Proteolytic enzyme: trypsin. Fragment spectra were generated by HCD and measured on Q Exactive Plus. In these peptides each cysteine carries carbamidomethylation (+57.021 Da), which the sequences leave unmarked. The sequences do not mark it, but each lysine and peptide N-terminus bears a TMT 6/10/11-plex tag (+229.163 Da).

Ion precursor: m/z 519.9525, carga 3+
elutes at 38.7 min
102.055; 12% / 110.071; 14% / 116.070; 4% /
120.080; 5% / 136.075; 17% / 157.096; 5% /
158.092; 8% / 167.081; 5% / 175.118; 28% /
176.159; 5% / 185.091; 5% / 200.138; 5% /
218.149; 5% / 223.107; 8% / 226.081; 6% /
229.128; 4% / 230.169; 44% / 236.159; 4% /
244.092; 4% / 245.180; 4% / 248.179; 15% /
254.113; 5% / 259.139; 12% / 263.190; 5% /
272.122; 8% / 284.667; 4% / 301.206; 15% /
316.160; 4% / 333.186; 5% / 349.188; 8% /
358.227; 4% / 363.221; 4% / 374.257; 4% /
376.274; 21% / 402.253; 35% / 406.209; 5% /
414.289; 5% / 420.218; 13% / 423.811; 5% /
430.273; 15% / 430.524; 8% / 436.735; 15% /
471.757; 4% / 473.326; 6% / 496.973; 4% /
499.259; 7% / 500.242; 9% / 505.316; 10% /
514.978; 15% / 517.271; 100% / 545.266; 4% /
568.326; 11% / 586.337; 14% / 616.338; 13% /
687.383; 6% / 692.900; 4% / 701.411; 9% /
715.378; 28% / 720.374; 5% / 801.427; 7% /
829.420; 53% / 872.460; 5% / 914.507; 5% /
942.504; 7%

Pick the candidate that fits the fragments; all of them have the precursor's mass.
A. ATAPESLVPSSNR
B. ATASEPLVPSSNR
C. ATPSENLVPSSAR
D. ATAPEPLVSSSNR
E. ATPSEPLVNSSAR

C - ATPSENLVPSSAR. Matched b and y ions: 3 for A, 3 for B, 12 for C, 3 for D and 7 for E.

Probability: 99%
Peaks accounted for: 175.118 -> y1+ +R | 333.186 -> y3+ +SA | 420.218 -> y4+ +S | 517.271 -> y5+ +P | 259.139 -> y5++ | 616.338 -> y6+ +V | 301.206 -> b1+ +A | 402.253 -> b2+ +T | 586.337 -> b4+ +PS | 715.378 -> b5+ +E | 829.420 -> b6+ +N | 942.504 -> b7+ +L | 158.092 -> y1-NH3+ | 229.128 -> y2-NH3+ | 316.160 -> y3-NH3+ | 499.259 -> y5-H2O+ | 500.242 -> y5-NH3+ | 568.326 -> b4-H2O+ | 374.257 -> a2+ | 687.383 -> a5+ | 801.427 -> a6+ | 914.507 -> a7+ | 157.096 -> int(PS-CO) | 167.081 -> int(PS-H2O) | 185.091 -> int(PS) | 226.081 -> int(EN-H2O) | 244.092 -> int(EN) | 254.113 -> int(PSS-H2O) | 272.122 -> int(PSS) | 102.055 -> E immonium | 230.169 -> tag ion